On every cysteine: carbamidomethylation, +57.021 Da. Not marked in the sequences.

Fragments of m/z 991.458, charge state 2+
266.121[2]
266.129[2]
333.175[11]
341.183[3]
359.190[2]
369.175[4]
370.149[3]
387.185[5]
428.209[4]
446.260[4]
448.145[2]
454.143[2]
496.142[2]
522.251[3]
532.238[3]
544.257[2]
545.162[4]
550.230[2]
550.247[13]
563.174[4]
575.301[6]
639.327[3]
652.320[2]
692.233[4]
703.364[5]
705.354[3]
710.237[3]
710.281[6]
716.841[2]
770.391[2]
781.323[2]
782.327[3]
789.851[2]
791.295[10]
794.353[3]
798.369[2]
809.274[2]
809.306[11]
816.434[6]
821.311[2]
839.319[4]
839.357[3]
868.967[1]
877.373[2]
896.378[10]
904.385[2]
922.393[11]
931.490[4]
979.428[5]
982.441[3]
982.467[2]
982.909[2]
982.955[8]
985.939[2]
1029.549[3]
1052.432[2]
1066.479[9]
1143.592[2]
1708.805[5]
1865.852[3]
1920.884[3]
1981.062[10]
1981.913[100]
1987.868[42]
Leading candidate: N(deam)GTLYCENVNLQELADK (secure, 98%)
Elemental formula: C83H132N22O32S | Monoisotopic mass: 1980.9099 Da | Explained intensity: 51% | Cleavages seen: 12 of 16 | From protein: Diaminopimelate decarboxylase (lysA, B2UQ22) | Protein positions: 8-24 | Order not shown by the fragments: N1-T3, A15-K17
Assignments: 1981.913 [prec] | 550.247 [b5] | 333.175 [y3] | 982.955 [prec-17^2] | 575.301 [y5] | 710.281 [b6] | 816.434 [y7] | 703.364 [y6] | 1708.805 [y14] | 387.185 [b4] | 446.260 [y4] | 839.319 [b7] | 369.175 [b4-18] | 522.251 [a5] | 982.441 [prec-18^2] | 1029.549 [y9] | 532.238 [b5-18] | 789.851 [y13-17^2] | 359.190 [a4] | 716.841 [y12^2] | 821.311 [b7-18] | 1052.432 [b9] | 1143.592 [y10] | 798.369 [y13^2]

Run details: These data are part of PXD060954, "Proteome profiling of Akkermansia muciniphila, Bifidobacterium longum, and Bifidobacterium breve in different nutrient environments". The sample was taken from Akkermansia muciniphila ATCC BAA-835. Sample conditions: strain: ATCC BAA-835; treatment: monoculture; medium: BHI base medium; material: cell pellet; time: 24 h. Digestion: trypsin. The peptides were measured on timsTOF Pro.